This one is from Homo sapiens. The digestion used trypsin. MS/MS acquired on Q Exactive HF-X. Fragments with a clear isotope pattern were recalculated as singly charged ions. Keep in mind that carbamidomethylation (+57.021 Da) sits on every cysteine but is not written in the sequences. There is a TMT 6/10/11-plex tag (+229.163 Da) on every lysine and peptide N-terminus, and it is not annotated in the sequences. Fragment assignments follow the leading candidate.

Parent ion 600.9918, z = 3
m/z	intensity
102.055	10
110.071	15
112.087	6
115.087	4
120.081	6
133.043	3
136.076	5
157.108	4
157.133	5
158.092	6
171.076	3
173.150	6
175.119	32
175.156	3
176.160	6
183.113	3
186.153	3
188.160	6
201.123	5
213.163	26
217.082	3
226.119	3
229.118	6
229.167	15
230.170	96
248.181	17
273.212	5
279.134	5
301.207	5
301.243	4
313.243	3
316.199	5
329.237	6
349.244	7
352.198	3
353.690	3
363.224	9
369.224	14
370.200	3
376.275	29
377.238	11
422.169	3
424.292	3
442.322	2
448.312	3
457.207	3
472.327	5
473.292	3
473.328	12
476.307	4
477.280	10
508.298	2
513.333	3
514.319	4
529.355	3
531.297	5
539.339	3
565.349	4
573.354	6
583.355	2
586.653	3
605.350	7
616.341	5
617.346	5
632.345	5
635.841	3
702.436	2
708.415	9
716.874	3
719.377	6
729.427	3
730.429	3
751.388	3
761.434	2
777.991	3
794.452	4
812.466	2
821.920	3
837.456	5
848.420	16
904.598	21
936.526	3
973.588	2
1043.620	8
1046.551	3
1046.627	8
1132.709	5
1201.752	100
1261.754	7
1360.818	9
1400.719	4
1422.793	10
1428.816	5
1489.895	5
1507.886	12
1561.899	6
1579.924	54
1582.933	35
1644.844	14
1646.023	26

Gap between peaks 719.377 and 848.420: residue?
They sit 129.043 apart, and that matches glutamate (E) (residue mass 129.043).

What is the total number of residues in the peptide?
14 amino acid residues.

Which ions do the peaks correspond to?
y(1) +R 175.12, y(3) +PP 369.22, y(6)²⁺ +SLR 363.22, y(8)²⁺ +VE 477.28, y(11)²⁺ +TSE 635.84, b(1) +A 301.21, b(3) +TE 531.30, b(4) +T 632.35, b(5) +S 719.38, b(6) +E 848.42, b(11)²⁺ 716.87, y(1)-H2O 157.11, y(1)-NH3 158.09, y(3)-NH3 352.20, y(4)-NH3 508.30, y(6)-NH3 708.42, y(7)-NH3 837.46, y(8)-NH3 936.53, a(1) 273.21, immonium E 102.06, immonium R-NH3 112.09, tag ion 230.17

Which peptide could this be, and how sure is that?
ATETSEVESLRPPR, confident, 99%